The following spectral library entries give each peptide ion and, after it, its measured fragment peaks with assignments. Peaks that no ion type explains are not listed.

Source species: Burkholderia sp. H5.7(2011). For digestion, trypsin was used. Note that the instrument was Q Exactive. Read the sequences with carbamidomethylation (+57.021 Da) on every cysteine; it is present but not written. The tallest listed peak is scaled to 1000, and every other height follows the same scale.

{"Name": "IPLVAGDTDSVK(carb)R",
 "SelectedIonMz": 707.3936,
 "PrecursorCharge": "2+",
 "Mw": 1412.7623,
 "peaks": [[158.094, 12, "y1-NH3"], [171.113, 20, "internal VA"], [175.119, 155, "y1"], [183.150, 464, "a2"], [185.165, 104, "internal LV-CO"], [211.144, 1000, "b2"], [213.160, 65, "internal LV"], [306.218, 16, "b3-H2O"], [310.213, 446, "internal PLV"], [324.228, 336, "b3"], [346.217, 16, "y2"], [381.251, 210, "internal PLVA"], [395.304, 148, "a4"], [423.296, 190, "b4"], [438.274, 17, "internal PLVAG"], [466.341, 39, "a5"], [494.333, 62, "b5"], [496.243, 11, "y9²⁺"], [515.297, 17, "y4-NH3"], [532.327, 112, "y4"], [553.298, 32, "internal PLVAGD"], [602.325, 18, "y11²⁺"], [629.344, 189, "y5-H2O"], [642.333, 85, "y12-NH3²⁺"], [647.345, 41, "y5"], [650.847, 354, "y12²⁺"], [698.873, 49, "parent-NH3²⁺"], [731.365, 54, "y6-NH3"], [748.397, 136, "y6"], [863.425, 62, "y7"], [903.417, 123, "y8-NH3"], [920.444, 391, "y8"], [974.455, 234, "y9-NH3"], [991.483, 617, "y9"], [1073.531, 121, "y10-NH3"], [1090.552, 337, "y10"], [1186.604, 88, "y11-NH3"], [1203.626, 139, "y11"]]}
Reliability: 90%